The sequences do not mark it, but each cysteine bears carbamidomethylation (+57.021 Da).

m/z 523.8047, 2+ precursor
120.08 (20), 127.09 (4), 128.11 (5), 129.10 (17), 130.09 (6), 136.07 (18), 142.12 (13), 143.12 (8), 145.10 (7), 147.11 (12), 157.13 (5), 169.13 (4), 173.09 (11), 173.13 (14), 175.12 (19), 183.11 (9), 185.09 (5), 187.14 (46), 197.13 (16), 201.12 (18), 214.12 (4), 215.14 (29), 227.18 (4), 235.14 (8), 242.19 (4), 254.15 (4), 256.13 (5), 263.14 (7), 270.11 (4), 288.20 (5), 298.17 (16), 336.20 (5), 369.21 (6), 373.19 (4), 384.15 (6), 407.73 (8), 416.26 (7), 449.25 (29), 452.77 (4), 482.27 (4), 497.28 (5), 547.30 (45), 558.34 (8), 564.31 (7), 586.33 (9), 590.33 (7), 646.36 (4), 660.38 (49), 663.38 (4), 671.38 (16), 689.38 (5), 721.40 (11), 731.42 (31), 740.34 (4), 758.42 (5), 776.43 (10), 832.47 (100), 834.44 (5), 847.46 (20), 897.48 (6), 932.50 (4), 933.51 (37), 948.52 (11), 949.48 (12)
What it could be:
1. ITTAIMQIR (confidence 99%)
Chemical formula: C45H83N13O13S; Explained intensity: 52%; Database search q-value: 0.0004; Protein: CCR4-NOT transcription complex subunit let-711 (let-711, Q20937); Protein positions: 1939-1947; Measured neutral mass: 1045.595 Da; Residues the ladder does not order: none
Peak labels:
145.10,internal TA-28
173.09,internal TA
175.12,y1
187.14,a2
197.13,b2-18
215.14,b2
288.20,y2
298.17,b3-18
369.21,b4-18
373.19,internal IMQ
407.73,y7-18(2+)
416.26,y3
547.30,y4
660.38,y5
731.42,y6
832.47,y7
933.51,y8

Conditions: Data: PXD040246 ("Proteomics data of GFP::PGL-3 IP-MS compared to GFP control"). organism=Caenorhabditis elegans. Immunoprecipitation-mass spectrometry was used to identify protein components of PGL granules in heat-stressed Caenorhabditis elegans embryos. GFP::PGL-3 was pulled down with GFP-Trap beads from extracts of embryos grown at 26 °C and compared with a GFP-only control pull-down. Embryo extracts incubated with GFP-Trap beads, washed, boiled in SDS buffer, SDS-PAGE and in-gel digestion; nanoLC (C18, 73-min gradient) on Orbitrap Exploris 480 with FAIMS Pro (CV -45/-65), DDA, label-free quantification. Sample conditions: material: embryos; treatment: heat stress (26 °C); extract: GFP-Trap immunoprecipitation. The protease used was trypsin. Recorded with HCD fragmentation (instrument: Orbitrap Exploris 480).